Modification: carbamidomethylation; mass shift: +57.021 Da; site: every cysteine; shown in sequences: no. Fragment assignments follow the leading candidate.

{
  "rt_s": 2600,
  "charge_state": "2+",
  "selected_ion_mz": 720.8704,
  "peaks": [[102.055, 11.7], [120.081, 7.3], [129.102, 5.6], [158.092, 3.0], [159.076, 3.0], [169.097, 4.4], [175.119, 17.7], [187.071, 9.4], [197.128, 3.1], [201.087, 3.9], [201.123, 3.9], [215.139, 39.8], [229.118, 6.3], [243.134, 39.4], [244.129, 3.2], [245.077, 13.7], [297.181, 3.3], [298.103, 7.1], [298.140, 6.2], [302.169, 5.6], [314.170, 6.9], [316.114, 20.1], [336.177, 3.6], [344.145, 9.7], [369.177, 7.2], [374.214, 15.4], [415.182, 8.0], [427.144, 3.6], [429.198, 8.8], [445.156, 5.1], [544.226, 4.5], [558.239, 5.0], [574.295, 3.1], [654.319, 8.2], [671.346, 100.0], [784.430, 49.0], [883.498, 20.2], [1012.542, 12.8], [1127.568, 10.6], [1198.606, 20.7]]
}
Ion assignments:
175.119: y1 +R
374.214: y3 +AQ
574.295: y5 +AE
671.346: y6 +P
336.177: y6^2+
784.430: y7 +L
883.498: y8 +V
1012.542: y9 +E
1127.568: y10 +D
1198.606: y11 +A
243.134: b2 +LE
314.170: b3 +A
429.198: b4 +D
558.239: b5 +E
158.092: y1-NH3
654.319: y6-NH3
215.139: a2
159.076: int(AD-CO)
169.097: int(PA)
187.071: int(AD)
201.087: int(EA)
201.123: int(EV-CO)
229.118: int(EV)
245.077: int(DE)
298.103: int(EAD-H2O)
298.140: int(PAE)
316.114: int(EAD)
344.145: int(DEV)
369.177: int(PAEA)
415.182: int(ADEV)
445.156: int(EADE)
102.055: Imm-E
First choice: LEADEVLPAEAQR (99%)
Mods: none | Chemical formula: C61H101N17O23 | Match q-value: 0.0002 | Protein: Band 7 protein (SEA0026, Q54705)

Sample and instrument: Taxon: Synechococcus elongatus PCC 7942 = FACHB-805. The sample: strain: PCC 7942; material: isolated thylakoid membranes; genotype: wild type; medium: BG11; treatment: growth light (40 µmol photons m-2 s-1); time: 14 days. Proteins were cut into peptides with trypsin. Instrument used: Q Exactive.